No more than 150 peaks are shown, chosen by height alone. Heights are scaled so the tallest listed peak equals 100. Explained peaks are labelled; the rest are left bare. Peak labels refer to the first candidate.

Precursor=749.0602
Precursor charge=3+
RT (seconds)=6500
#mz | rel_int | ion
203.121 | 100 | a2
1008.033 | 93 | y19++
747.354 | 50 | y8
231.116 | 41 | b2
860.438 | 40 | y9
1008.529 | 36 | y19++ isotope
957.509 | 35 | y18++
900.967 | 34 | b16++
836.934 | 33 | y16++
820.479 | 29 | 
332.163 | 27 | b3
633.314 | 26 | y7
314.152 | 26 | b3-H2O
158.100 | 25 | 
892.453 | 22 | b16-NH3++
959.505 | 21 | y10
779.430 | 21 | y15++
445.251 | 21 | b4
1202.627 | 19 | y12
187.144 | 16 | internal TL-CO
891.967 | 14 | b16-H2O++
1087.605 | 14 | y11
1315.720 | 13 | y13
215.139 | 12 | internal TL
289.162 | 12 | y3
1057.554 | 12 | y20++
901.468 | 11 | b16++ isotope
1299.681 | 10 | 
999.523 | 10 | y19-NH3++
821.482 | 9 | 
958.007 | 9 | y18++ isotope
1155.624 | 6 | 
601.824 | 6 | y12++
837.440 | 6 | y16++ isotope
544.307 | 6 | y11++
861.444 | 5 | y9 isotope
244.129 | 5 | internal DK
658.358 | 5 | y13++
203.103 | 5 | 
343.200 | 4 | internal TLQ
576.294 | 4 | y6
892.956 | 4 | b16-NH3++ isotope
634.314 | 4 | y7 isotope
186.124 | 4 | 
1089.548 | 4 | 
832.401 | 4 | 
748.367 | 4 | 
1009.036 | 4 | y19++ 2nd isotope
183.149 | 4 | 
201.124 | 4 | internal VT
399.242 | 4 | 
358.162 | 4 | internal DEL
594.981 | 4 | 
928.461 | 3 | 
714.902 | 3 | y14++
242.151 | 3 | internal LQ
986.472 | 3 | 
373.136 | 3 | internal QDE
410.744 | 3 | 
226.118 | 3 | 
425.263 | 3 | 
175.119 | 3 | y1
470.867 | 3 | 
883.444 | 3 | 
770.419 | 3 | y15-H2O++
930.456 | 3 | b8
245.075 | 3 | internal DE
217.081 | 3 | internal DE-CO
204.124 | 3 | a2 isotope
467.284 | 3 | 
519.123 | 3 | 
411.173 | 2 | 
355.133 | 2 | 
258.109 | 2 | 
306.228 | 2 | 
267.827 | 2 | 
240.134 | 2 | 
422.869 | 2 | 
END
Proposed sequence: MVTLQDELLDKVINGMGVGGR - very high
PTMs: none
Formula: C95H165N27O31S2
Error: -0.8 ppm
Cleavages seen: 18 of 20
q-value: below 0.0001
From protein: Flagellar hook-associated protein 1 (flgK, P39810)
Species: Bacillus subtilis
Neutral mass: 2244.159 Da

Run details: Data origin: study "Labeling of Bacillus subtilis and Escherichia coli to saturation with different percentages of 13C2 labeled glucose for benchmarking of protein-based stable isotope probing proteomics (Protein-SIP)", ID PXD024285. Species in the dataset: Escherichia coli and Bacillus subtilis subsp. subtilis 6051-HGW. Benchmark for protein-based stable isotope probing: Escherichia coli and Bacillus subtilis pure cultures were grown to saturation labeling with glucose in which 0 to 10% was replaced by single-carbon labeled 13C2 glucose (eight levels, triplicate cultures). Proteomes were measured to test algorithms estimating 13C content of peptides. Conditions of this sample: strain: ATCC 6051; material: cells; medium: Bacillus minimal medium with glucose; treatment: glucose-2-13C labeling; dose: 0% 13C2 glucose (natural abundance). Digestion enzyme: trypsin. Acquired on Q Exactive Plus with HCD.